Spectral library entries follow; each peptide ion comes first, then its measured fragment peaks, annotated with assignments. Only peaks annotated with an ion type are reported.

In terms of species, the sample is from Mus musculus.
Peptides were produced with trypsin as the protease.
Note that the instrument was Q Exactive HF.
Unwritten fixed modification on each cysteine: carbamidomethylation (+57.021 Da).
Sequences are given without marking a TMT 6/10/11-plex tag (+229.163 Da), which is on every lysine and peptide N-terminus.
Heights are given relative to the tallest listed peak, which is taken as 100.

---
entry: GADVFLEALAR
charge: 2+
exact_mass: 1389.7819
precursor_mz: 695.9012
mz: [102.06, 112.09, 120.08, 158.09, 175.12, 229.13, 230.17, 246.16, 287.19, 314.17, 330.23, 358.23, 430.28, 473.26, 572.33, 691.40, 719.39, 832.48, 918.54, 961.52, 1032.56]
intensity: [10, 8, 55, 13, 43, 11, 100, 8, 9, 6, 7, 5, 24, 53, 36, 8, 56, 20, 25, 21, 10]
ann: ["imm. E", "imm. R-17", "imm. F", "y1-17", "y1", "y2-17", "whole tag", "y2", "b1", "int(LEA)", "a2", "b2", "y4", "b3", "b4", "a5", "b5", "b6", "y8", "b7", "b8"]
Confidence: near certain, 99%

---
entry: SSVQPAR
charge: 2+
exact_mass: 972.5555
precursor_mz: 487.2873
mz: [101.07, 112.09, 141.10, 157.11, 158.09, 159.11, 169.10, 175.12, 187.11, 229.13, 230.17, 289.21, 297.16, 317.20, 326.18, 343.21, 376.24, 386.22, 404.23, 454.24, 471.27, 475.31, 485.29, 503.30, 570.34, 603.37, 614.33, 631.36, 657.37, 728.41]
intensity: [21, 18, 14, 5, 26, 4, 19, 100, 5, 20, 61, 6, 4, 13, 51, 26, 8, 9, 48, 9, 4, 30, 5, 74, 5, 16, 4, 80, 11, 4]
ann: ["imm. Q", "imm. R-17", "int(PA-28)", "y1-18", "y1-17", "int(SV-28)", "int(PA)", "y1", "int(SV)", "y2-17", "whole tag", "a1", "int(QPA)", "b1", "y3-17", "y3", "a2", "b2-18", "b2", "y4-17", "y4", "a3", "b3-18", "b3", "y5", "a4", "b4-17", "b4", "y6", "b5"]
Confidence: near certain, 99%